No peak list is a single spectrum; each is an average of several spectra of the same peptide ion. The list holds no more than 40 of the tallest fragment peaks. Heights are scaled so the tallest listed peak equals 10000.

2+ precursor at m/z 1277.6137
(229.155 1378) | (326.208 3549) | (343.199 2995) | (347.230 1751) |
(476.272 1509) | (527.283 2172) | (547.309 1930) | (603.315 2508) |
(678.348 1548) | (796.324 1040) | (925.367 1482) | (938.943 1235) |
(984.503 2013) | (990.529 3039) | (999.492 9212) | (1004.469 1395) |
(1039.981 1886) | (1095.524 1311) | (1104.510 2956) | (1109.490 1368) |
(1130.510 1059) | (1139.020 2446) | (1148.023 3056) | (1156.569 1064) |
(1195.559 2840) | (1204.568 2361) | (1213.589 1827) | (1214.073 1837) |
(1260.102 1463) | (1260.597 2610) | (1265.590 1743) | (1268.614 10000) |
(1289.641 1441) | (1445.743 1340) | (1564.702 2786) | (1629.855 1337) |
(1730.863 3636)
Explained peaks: y3 at 347.230 | y4 at 476.272 | y5 at 547.309 | y6 at 678.348 | y9 at 990.529 | y12 at 1289.641 | y13 at 1445.743 | y15 at 1629.855 | b7 at 796.324 | b8 at 925.367 | b10 at 1109.490 | b11 at 1265.590 | b14 at 1564.702 | b17++ at 938.943 | b18++ at 1004.469 | b19++ at 1039.981 | b20++ at 1104.510 | b21++ at 1148.023 | b22++ at 1204.568 | b21-H2O++ at 1139.020 | b22-H2O++ at 1195.559 | precursor-H2O++ at 1268.614
Best candidate: ENSQEAHEAIRPSDVNVMAESLK
Conf.: almost certain, 99%
PTMs: none
Explained intensity: 57%
Cleavages seen: 11 of 22
From protein: DNA topoisomerase 1 (topA, P06612)
Location: 359-381
Taxon: Escherichia coli
Stretches of unproven order: E1-H7, A9-I10, P12-D14, V15-V17

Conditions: Source organism: Escherichia coli. Peptides were fragmented with HCD.